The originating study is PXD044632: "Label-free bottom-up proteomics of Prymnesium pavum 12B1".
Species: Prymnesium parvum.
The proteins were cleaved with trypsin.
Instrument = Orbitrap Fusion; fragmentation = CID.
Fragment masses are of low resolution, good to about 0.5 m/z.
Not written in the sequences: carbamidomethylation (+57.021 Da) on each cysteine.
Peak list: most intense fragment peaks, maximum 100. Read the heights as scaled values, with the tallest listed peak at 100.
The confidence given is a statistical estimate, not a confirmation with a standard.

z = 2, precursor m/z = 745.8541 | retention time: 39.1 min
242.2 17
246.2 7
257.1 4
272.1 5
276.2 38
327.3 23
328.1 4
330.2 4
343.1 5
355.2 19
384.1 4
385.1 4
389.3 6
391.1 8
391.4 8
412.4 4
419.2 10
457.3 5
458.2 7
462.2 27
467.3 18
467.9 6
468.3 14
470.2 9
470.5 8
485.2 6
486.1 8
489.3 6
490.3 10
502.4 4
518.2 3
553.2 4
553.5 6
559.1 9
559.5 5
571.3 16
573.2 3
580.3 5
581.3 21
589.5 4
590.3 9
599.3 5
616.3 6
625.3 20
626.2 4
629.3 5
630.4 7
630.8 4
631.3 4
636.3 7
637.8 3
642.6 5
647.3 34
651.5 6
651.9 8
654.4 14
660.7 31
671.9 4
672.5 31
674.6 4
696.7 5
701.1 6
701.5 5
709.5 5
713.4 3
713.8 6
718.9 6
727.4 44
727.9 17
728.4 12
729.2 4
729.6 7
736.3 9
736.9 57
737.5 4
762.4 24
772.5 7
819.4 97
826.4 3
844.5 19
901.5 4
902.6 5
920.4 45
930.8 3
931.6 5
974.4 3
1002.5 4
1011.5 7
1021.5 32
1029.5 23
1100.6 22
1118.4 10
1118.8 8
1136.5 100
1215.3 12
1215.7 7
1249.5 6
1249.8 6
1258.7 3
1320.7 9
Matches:
  AVAIDTTGDGQADTR	secure
Theoretical neutral mass: 1489.7009 Da | Error: -4.8 ppm | Organism: Prymnesium parvum | Observed mass: 1489.694 Da | Order taken from the database: A1-V2, T14-R15
Annotation: y2 = 276.2, y4 = 462.2, y5 = 590.3, y6 = 647.3, y7 = 762.4, y8 = 819.4, y9 = 920.4, y10 = 1021.5, y11 = 1136.5, y12²⁺ = 625.3, y13 = 1320.7, y13²⁺ = 660.7, b3 = 242.2, b4 = 355.2, b5 = 470.2, b6 = 571.3, b7 = 672.5, b9 = 844.5, b10 = 901.5, b11 = 1029.5, b12 = 1100.6, b13 = 1215.7, y6-NH3 = 630.4, y13-H2O²⁺ = 651.9, b7-H2O = 654.4, b9-H2O = 826.4, b11-H2O = 1011.5, a4 = 327.3, precursor-H2O²⁺ = 736.9